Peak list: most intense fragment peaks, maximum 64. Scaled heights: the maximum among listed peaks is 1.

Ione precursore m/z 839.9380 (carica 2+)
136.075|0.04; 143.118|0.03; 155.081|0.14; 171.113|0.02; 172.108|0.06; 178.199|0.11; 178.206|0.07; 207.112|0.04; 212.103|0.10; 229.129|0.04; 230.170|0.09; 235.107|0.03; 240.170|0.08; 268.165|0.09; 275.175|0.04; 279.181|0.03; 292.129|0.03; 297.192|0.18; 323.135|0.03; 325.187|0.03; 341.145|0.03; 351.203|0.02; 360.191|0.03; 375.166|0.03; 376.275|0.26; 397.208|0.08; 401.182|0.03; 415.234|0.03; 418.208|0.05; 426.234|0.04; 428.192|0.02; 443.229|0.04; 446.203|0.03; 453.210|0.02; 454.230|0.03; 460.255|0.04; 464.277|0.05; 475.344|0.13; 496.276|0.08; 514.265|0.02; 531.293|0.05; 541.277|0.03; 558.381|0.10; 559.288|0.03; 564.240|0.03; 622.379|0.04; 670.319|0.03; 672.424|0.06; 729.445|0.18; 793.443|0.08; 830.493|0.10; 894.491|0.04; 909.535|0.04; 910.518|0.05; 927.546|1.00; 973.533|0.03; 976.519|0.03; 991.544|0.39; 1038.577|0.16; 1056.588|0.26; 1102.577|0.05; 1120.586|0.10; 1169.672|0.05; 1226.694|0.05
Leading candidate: AYGPGIEPTGNM[+15.9949]VK[+229.1629] (0.99)
Chemical formula: C71[13C]4H120N17[15N]O23S | Monoisotopic mass: 1677.8599 Da | Precursor error: +0.9 ppm | Bond coverage: 10 of 13 | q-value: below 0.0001 | Protein match: Filamin-A (Flna, Q8BTM8) | Protein positions: 286-299 | Neutral mass: 1677.861 Da | Order not shown by the fragments: A1-Y2, P4-G5, G10-N11
Marked peaks:
136.075|0.04 = Imm-Y; 143.118|0.03 = unknown; 155.081|0.14 = unknown; 171.113|0.02 = unknown; 172.108|0.06 = unknown; 178.199|0.11 = unknown; 178.206|0.07 = unknown; 207.112|0.04 = a_2; 212.103|0.10 = internal GPG; 229.129|0.04 = unknown; 230.170|0.09 = whole tag; 235.107|0.03 = b_2; 240.170|0.08 = unknown; 268.165|0.09 = internal PGI; 275.175|0.04 = unknown; 279.181|0.03 = unknown; 292.129|0.03 = b_3; 297.192|0.18 = unknown; 323.135|0.03 = unknown; 325.187|0.03 = internal GPGI; 341.145|0.03 = unknown; 351.203|0.02 = unknown; 360.191|0.03 = unknown; 375.166|0.03 = internal YGPG; 376.275|0.26 = y_1; 397.208|0.08 = internal PGIE; 401.182|0.03 = unknown; 415.234|0.03 = unknown; 418.208|0.05 = a_5; 426.234|0.04 = unknown; 428.192|0.02 = b_5-H2O; 443.229|0.04 = unknown; 446.203|0.03 = b_5; 453.210|0.02 = unknown; 454.230|0.03 = unknown; 460.255|0.04 = unknown; 464.277|0.05 = y_7-CH4SO^2+; 475.344|0.13 = y_2; 496.276|0.08 = y_7^2+; 514.265|0.02 = unknown; 531.293|0.05 = a_6; 541.277|0.03 = b_6-H2O; 558.381|0.10 = y_3-CH4SO; 559.288|0.03 = b_6; 564.240|0.03 = unknown; 622.379|0.04 = y_3; 670.319|0.03 = b_7-H2O; 672.424|0.06 = y_4-CH4SO; 729.445|0.18 = y_5-CH4SO; 793.443|0.08 = y_5; 830.493|0.10 = y_6-CH4SO; 894.491|0.04 = y_6; 909.535|0.04 = unknown; 910.518|0.05 = unknown; 927.546|1.00 = y_7-CH4SO; 973.533|0.03 = y_7-H2O; 976.519|0.03 = unknown; 991.544|0.39 = y_7; 1038.577|0.16 = unknown; 1056.588|0.26 = y_8-CH4SO; 1102.577|0.05 = y_8-H2O; 1120.586|0.10 = y_8; 1169.672|0.05 = y_9-CH4SO; 1226.694|0.05 = y_10-CH4SO

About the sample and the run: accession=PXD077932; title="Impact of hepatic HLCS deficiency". The origin of the sample is Mus musculus. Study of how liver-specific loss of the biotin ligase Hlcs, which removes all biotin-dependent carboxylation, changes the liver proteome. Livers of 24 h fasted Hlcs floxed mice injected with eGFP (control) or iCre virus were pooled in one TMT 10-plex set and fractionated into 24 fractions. Sample details: run type: fraction series; material: liver; genotype: Hlcs floxed; time: 24 h fasted; tmt mix: eGFP-injected control and iCre-injected Hlcs liver knockout; fraction: 24. For digestion, trypsin was used. Instrument = Orbitrap Fusion Lumos; fragmentation = HCD.